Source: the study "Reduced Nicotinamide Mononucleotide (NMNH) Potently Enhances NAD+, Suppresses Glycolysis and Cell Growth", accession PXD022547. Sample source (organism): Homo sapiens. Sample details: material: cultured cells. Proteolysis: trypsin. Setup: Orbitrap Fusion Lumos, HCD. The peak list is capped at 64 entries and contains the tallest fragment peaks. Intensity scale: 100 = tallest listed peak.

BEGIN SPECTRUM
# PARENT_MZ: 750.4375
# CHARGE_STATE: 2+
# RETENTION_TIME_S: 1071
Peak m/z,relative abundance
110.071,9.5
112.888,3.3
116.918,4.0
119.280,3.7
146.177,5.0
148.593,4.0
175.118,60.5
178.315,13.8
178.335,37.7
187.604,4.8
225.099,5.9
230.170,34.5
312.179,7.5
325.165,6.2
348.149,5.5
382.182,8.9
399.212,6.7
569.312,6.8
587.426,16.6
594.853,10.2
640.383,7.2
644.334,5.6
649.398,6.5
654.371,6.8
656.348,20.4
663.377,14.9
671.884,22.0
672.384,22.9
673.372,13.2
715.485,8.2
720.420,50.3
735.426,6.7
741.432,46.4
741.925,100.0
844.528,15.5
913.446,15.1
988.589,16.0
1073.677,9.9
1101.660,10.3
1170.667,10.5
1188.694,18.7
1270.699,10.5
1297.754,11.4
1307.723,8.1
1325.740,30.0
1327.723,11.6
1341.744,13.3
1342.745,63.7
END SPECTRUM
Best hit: (tmt)-K(tmt)QESGISHR - 99%
Formula: C58[13C]8H112N18[15N]2O19; Theoretical neutral mass: 1498.8622 Da; Explained intensity: 60%; Cleavages seen: 8 of 8; Source protein: Regulator of nonsense transcripts 3B (UPF3B, Q9BZI7); Residues: 469-477; Protein's organism: Homo sapiens; Measured neutral mass: 1498.860 Da; Residues whose order the peaks leave open: none
Assignments:
110.071: imm H
175.118: y1
225.099: internal SH
230.170: whole tag
312.179: y2
382.182: y3-NH3
399.212: y3
569.312: y5
587.426: b1
594.853: b7++
654.371: b8-H2O++
656.348: y6
663.377: b8++
715.485: b2
741.432: p-H2O++
741.925: p-NH3++
844.528: b3
913.446: y8
988.589: b5
1101.660: b6
1170.667: b7-H2O
1188.694: b7
1297.754: a8
1307.723: b8-H2O
1325.740: b8